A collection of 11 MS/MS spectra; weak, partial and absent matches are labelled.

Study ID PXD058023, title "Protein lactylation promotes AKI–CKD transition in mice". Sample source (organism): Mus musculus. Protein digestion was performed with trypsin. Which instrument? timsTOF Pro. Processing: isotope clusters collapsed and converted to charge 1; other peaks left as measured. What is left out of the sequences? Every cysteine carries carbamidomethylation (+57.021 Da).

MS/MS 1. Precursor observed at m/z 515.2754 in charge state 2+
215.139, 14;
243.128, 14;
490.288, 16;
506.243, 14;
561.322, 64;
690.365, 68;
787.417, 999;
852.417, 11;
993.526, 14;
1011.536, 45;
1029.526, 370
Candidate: ELPEAEK[hydroxyisobutyryl]K - high
Mods: hydroxyisobutyrylation on K7; Precursor error: -2.7 ppm; Cleavages seen: 4 of 7
Marked peaks: 215.139 is a2, 490.288 is y3, 561.322 is y4, 690.365 is y5, 787.417 is y6

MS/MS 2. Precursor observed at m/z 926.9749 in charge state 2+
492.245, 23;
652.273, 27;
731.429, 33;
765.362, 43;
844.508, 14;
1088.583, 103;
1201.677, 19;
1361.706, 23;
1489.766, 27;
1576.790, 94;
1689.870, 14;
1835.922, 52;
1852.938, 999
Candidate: YISQCIDEIK[hydroxyisobutyryl]QELK - high
Mods: hydroxyisobutyrylation on K10; Precursor error: +3.5 ppm; Cleavages seen: 8 of 13
Marked peaks: 492.245 is b4, 652.273 is b5, 731.429 is y5, 765.362 is b6, 844.508 is y6, 1088.583 is y8, 1201.677 is y9, 1361.706 is y10, 1489.766 is y11, 1576.790 is y12, 1689.870 is y13, 1852.938 is prec

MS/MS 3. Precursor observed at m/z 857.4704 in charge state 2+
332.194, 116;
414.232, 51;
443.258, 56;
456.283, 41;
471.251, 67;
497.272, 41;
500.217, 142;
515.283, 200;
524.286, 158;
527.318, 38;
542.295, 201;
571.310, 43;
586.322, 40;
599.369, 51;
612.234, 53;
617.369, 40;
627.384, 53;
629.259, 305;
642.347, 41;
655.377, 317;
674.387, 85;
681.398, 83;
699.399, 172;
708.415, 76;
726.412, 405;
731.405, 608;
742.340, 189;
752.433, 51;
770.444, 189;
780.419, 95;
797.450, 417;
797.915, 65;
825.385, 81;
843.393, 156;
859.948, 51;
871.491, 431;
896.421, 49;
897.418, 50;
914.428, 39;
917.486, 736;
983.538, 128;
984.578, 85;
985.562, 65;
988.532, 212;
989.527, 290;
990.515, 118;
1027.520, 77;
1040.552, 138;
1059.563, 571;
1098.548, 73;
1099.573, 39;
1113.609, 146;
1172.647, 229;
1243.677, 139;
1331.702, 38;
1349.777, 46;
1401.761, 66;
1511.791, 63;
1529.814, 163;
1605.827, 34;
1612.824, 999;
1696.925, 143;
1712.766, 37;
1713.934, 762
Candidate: ALQASALAAWGGK[hydroxyisobutyryl]AANK - high
Mods: hydroxyisobutyrylation on K13; Precursor error: +3.1 ppm; Cleavages seen: 11 of 16
Marked peaks: 332.194 is y3, 471.251 is b5, 524.286 is b6-H2O, 542.295 is b6, 617.369 is y5, 627.384 is a7, 655.377 is b7, 674.387 is y6, 708.415 is b8-H2O, 726.412 is b8, 731.405 is y7, 780.419 is b9-NH3, 797.450 is b9, 917.486 is y8, 983.538 is b10, 988.532 is y9, 1040.552 is b11, 1059.563 is y10, 1172.647 is y11, 1243.677 is y12, 1401.761 is y14, 1511.791 is y15-H2O, 1529.814 is y15, 1713.934 is prec

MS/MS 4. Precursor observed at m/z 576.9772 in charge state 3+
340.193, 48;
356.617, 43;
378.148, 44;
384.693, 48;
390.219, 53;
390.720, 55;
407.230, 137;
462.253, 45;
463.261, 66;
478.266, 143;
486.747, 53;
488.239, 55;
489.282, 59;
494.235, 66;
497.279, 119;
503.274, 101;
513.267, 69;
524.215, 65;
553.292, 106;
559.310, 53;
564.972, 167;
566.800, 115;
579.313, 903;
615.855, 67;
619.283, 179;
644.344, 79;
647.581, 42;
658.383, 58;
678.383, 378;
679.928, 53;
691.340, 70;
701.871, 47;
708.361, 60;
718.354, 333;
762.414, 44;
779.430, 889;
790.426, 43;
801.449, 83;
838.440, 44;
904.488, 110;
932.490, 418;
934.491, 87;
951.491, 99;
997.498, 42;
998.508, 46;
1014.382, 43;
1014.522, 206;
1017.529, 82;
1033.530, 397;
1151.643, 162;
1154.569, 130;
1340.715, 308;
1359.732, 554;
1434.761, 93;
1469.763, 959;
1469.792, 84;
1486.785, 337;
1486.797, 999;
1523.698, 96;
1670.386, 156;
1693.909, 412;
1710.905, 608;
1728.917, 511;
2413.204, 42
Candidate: ELQEHVK[hydroxyisobutyryl]TVTAPYK - high
Mods: hydroxyisobutyrylation on K7; Precursor error: +0.2 ppm; Cleavages seen: 6 of 13
Marked peaks: 390.219 is y7²⁺, 407.230 is y3, 478.266 is y4, 494.235 is QEHV internal, 566.800 is b9-H2O²⁺, 579.313 is y5, 619.283 is b5-H2O, 678.383 is y6, 701.871 is b12-NH3²⁺, 718.354 is b6-H2O, 779.430 is y7, 932.490 is b7-H2O, 1033.530 is b8-H2O, 1340.715 is y11-H2O, 1469.763 is y12-NH3, 1486.785 is y12, 1728.917 is prec

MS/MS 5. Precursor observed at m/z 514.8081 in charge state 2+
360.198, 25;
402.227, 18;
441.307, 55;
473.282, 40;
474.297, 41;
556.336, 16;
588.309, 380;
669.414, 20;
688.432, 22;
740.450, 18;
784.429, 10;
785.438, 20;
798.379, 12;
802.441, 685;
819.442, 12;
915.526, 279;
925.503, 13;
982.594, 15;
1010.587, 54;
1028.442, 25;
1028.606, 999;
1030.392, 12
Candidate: ILK[hydroxyisobutyryl]DIANR - high
Mods: hydroxyisobutyrylation on K3; Precursor error: -0.9 ppm; Cleavages seen: 6 of 7
Marked peaks: 360.198 is y3, 441.307 is b3, 473.282 is y4, 556.336 is b4, 588.309 is y5, 669.414 is b5, 740.450 is b6, 784.429 is y6-H2O, 802.441 is y6, 915.526 is y7, 1028.606 is prec

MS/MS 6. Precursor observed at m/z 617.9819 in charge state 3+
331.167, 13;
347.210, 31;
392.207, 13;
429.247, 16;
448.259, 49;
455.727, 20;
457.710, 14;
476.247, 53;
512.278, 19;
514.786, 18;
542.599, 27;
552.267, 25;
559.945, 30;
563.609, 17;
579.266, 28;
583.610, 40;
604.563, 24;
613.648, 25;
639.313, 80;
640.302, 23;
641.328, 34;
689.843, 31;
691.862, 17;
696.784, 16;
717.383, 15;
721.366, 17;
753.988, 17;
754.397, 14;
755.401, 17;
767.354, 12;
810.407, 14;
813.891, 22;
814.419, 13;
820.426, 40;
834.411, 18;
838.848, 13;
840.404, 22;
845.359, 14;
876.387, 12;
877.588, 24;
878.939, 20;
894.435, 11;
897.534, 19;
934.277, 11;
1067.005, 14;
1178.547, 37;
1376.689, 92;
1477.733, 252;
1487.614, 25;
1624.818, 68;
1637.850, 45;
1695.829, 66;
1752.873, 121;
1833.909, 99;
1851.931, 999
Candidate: VGAFTVVCKDAEEAK[Lactyl]R - low; alternatively VGAFTVVCK[Lactyl]DAEEAKR - very low
Marked peaks, assuming the first: 429.247 is y3-NH3, 448.259 is a5, 476.247 is b5, 639.313 is b12²⁺, 834.411 is b8, 1178.547 is y9, 1376.689 is y11, 1477.733 is y12, 1624.818 is y13, 1695.829 is y14, 1752.873 is y15, 1851.931 is prec

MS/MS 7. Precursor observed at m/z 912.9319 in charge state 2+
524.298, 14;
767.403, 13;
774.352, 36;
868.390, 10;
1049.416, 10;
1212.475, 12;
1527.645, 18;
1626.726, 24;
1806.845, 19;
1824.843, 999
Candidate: VVVTK[hydroxyisobutyryl]YCDPDSYHR - very low
Marked peaks: 774.352 is y6, 1049.416 is y8, 1212.475 is y9, 1527.645 is y11, 1626.726 is y12

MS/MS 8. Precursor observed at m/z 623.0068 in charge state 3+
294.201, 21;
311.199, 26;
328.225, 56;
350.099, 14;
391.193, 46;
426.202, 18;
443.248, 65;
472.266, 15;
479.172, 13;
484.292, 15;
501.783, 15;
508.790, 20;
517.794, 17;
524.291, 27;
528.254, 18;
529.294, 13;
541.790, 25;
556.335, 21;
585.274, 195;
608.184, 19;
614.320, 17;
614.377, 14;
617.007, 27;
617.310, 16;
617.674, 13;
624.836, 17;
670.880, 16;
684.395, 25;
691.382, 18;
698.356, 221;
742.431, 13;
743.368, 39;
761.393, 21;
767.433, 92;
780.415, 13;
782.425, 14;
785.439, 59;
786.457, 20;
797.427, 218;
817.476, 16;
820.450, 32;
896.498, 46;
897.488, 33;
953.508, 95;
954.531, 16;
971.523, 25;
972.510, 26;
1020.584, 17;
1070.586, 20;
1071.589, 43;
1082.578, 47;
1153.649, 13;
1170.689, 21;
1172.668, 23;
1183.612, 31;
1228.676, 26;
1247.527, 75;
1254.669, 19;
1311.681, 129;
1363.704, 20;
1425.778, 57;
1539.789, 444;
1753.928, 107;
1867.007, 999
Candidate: IK[hydroxyisobutyryl]DLGATWVVLGHSER - high
Mods: hydroxyisobutyrylation on K2; Precursor error: -0.7 ppm; Cleavages seen: 14 of 15
Marked peaks: 311.199 is b2-NH3, 328.225 is b2, 391.193 is y3, 443.248 is b3, 528.254 is y4, 541.790 is y9²⁺, 556.335 is b4, 585.274 is y5, 617.007 is prec-H2O³⁺, 684.395 is b6, 698.356 is y6, 761.393 is y14-H2O²⁺, 767.433 is b7-H2O, 782.425 is b14²⁺, 785.439 is b7, 797.427 is y7, 896.498 is y8, 953.508 is b8-H2O, 971.523 is b8, 1070.586 is b9, 1082.578 is y9, 1183.612 is y10, 1254.669 is y11, 1311.681 is y12, 1539.789 is y14, 1753.928 is y15, 1867.007 is prec

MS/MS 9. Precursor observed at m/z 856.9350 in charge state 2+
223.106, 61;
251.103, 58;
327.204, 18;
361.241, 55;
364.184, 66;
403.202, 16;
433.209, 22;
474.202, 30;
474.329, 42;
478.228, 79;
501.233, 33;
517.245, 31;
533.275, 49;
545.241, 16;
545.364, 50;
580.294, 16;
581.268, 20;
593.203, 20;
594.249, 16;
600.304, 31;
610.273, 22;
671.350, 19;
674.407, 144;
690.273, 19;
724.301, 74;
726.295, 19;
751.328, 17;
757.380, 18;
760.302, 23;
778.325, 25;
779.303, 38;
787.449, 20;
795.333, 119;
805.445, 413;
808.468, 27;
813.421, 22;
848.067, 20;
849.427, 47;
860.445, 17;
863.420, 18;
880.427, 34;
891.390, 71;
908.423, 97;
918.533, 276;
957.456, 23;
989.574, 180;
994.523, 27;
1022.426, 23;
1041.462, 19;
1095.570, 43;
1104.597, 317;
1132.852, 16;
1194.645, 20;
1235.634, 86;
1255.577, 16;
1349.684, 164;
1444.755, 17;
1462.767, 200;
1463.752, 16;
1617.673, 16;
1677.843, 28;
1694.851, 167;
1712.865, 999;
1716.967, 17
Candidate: SYLNMDAIMEAIK[hydroxyisobutyryl]K - moderate; alternatively SYLNMDAIMEAIKK[hydroxyisobutyryl] - very low
Marked peaks, assuming the first: 223.106 is a2, 251.103 is b2, 361.241 is y2, 364.184 is b3, 474.202 is LNMD internal, 474.329 is y3, 478.228 is b4, 545.364 is y4, 674.407 is y5, 724.301 is b6, 787.449 is y6-H2O, 795.333 is b7, 805.445 is y6, 813.421 is y13²⁺, 880.427 is a8, 891.390 is b8-NH3, 908.423 is b8, 918.533 is y7, 989.574 is y8, 1022.426 is b9-NH3, 1104.597 is y9, 1235.634 is y10, 1349.684 is y11, 1444.755 is y12-H2O, 1462.767 is y12, 1712.865 is prec

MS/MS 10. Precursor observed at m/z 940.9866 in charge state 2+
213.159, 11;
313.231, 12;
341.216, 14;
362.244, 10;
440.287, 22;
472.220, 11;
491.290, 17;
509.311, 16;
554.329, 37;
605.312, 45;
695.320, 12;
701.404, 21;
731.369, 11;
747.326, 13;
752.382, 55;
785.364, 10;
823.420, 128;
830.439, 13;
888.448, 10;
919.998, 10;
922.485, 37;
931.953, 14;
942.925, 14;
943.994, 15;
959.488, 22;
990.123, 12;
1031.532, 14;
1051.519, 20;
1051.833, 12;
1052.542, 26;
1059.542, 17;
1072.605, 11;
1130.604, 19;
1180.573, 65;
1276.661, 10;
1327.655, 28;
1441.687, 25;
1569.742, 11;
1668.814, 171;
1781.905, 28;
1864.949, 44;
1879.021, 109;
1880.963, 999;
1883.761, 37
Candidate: VLVGANFEEVAFDEK[hydroxyisobutyryl]K - high
Mods: hydroxyisobutyrylation on K15; Precursor error: +1.0 ppm; Cleavages seen: 11 of 15
Marked peaks: 213.159 is b2, 341.216 is LVGA internal, 440.287 is b5, 554.329 is b6, 605.312 is y4, 701.404 is b7, 752.382 is y5, 785.364 is y13²⁺, 823.420 is y6, 830.439 is b8, 922.485 is y7, 959.488 is b9, 1051.519 is y8, 1180.573 is y9, 1276.661 is b12, 1327.655 is y10, 1441.687 is y11, 1569.742 is y13, 1668.814 is y14, 1781.905 is y15, 1880.963 is prec

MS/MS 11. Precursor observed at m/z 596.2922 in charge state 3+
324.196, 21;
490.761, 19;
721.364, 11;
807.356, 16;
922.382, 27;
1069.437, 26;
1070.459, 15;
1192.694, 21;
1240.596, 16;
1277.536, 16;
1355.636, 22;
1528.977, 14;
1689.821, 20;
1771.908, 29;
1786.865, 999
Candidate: PK[hydroxyisobutyryl]VVHAFDMEDLGDK - low
Marked peaks: 324.196 is b5²⁺, 490.761 is b8²⁺, 807.356 is y7, 922.382 is y8, 1069.437 is y9, 1240.596 is b10, 1277.536 is y11, 1355.636 is b11, 1689.821 is y14, 1786.865 is prec